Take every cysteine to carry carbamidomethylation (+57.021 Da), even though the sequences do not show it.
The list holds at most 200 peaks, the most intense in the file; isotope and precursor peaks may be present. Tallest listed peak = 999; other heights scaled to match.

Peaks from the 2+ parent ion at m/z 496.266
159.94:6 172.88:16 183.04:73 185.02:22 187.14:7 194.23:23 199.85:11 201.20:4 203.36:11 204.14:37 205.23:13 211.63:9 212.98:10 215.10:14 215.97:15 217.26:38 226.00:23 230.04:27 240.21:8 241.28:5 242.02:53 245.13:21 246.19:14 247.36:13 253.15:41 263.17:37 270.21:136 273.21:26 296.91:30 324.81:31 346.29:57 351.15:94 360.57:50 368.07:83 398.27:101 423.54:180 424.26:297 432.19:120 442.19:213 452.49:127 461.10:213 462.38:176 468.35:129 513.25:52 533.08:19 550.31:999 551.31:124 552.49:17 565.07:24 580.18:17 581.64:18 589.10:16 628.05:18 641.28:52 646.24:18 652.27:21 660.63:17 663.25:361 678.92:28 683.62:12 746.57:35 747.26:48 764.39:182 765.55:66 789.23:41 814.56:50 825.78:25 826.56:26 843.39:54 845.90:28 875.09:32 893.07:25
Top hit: GAVTIAQM[Oxidation]GK
Estimated probability: 99%
PTMs: oxidation on M8 | Elemental formula: C41H74N12O14S | Calculated mass: 990.5168 Da | Bond coverage: 7 of 9 | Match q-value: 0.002 | Protein: 1-acyl-sn-glycerol-3-phosphate acyltransferase (plsC, O07584) | Neutral mass: 990.517 Da
Peak labels: 204.14: y2, 351.15: y3, 424.26: b5-H2O, 432.19: y8++, 442.19: b5, 461.10: y4-H2O, 513.25: b6, 550.31: y5, 551.31: y5 isotope, 641.28: b7, 663.25: y6, 747.26: y7-NH3, 764.39: y7, 765.55: y7 isotope

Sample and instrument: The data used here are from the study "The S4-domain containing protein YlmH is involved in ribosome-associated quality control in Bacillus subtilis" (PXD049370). Organism: Bacillus subtilis subsp. subtilis str. 168. Experimental condition: strain: 168; material: cells; medium: LB; extract: anti-FLAG affinity pull-down, in-gel tryptic digest. The protein sample was treated with trypsin for digestion. Data were collected on Q Exactive Plus. Fragment m/z values are accurate only to about 0.5.